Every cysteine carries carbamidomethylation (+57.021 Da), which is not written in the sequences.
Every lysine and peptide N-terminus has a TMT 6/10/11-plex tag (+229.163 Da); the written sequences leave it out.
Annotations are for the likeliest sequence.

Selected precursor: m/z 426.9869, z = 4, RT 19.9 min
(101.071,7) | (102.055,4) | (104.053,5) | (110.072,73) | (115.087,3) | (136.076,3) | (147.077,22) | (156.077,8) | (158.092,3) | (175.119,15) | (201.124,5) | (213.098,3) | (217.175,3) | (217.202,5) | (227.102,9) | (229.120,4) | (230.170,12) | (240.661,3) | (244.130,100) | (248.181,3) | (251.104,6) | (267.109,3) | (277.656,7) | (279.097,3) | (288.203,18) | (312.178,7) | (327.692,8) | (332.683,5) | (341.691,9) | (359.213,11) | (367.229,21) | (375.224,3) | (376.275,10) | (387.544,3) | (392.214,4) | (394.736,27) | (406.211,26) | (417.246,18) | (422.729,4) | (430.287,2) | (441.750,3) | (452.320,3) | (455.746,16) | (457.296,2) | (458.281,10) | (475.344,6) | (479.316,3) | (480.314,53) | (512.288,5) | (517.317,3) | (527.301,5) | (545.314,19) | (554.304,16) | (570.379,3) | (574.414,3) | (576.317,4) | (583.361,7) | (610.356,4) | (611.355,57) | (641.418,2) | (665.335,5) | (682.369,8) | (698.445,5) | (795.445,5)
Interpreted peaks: y1 (175.119); y2 (288.203); y3 (417.246); y4 (554.304); y4^2+ (277.656); y6 (795.445); y9^3+ (387.544); b1 (359.213); b2 (458.281); b3 (545.314); b4 (682.369); b4^2+ (341.691); b5^2+ (406.211); b6^2+ (455.746); b7^2+ (512.288); b8^2+ (576.317); y1-NH3 (158.092); y5-NH3 (665.335); b3-H2O (527.301); b4-H2O^2+ (332.683); a2 (430.287); a3 (517.317); precursor-NH3^4+ (422.729); immonium Q (101.071); immonium E (102.055); immonium H (110.072); tag ion (230.170)
Interpretation: EVSHEVIQHELR
Assignment confidence: confident, 99%
Other possibilities: none
Error: +1.6 ppm
Intensity explained: 43%
Species: Rattus norvegicus

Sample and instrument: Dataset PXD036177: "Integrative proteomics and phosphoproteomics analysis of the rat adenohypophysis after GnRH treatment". The analysed material came from Rattus norvegicus. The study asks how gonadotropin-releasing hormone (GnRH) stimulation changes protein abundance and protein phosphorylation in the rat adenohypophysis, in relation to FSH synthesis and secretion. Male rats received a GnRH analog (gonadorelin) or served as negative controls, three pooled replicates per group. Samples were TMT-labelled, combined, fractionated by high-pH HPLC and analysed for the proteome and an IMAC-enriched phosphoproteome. Recorded for this sample: material: adenohypophysis; multiplexed conditions: negative control and GnRH (gonadorelin) treated. Digestion protease: trypsin. The spectra come from Q Exactive HF, and fragmentation was by HCD.